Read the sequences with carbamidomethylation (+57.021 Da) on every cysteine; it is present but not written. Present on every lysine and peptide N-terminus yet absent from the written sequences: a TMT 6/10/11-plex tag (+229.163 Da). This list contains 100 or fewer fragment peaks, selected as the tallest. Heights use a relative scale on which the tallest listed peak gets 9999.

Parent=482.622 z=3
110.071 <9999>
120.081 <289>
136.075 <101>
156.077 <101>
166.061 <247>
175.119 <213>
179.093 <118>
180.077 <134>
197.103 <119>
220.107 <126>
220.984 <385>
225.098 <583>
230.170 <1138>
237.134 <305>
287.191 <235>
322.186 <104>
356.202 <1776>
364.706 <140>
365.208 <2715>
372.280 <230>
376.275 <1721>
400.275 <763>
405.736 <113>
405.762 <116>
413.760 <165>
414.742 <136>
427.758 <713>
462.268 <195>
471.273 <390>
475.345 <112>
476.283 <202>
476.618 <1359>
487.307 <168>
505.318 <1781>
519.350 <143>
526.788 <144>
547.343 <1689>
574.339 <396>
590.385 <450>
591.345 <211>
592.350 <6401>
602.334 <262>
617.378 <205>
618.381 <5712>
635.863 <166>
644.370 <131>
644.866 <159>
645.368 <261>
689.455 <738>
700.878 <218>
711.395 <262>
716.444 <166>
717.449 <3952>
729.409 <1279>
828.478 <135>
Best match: GIFAVHSEK (confidence 99%)
Mods: only the fixed ones; Chemical formula: C61[13C]8H110N14[15N]2O17; Monoisotopic mass: 1444.8444 Da; Matched intensity: 92%; Backbone bonds with an ion: 8 of 8
Annotated peaks: 110.071 [imm. H] | 120.081 [imm. F] | 197.103 [HS-CO internal] | 225.098 [HS internal] | 230.170 [whole tag] | 237.134 [VH internal] | 287.191 [b(1)] | 356.202 [y(4)-H2O^2] | 365.208 [y(4)^2] | 372.280 [a(2)] | 376.275 [y(1)] | 400.275 [b(2)] | 405.736 [y(5)-H2O^2] | 414.742 [y(5)^2] | 427.758 [b(6)^2] | 462.268 [b(7)-H2O^2] | 471.273 [b(7)^2] | 476.618 [prec-H2O^3] | 487.307 [y(2)-H2O] | 505.318 [y(2)] | 519.350 [a(3)] | 526.788 [b(8)-H2O^2] | 547.343 [b(3)] | 574.339 [y(3)-H2O] | 590.385 [a(4)] | 592.350 [y(3)] | 618.381 [b(4)] | 689.455 [a(5)] | 711.395 [y(4)-H2O] | 717.449 [b(5)] | 729.409 [y(4)] | 828.478 [y(5)]

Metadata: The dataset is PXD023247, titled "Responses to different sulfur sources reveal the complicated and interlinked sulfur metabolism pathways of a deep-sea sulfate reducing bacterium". Sample organism: Oceanidesulfovibrio marinus. Sample details: run type: fraction series; strain: CS1; material: cells. The peptides come from proteins digested with trypsin. MS2 spectra: HCD, acquired on Q Exactive Plus.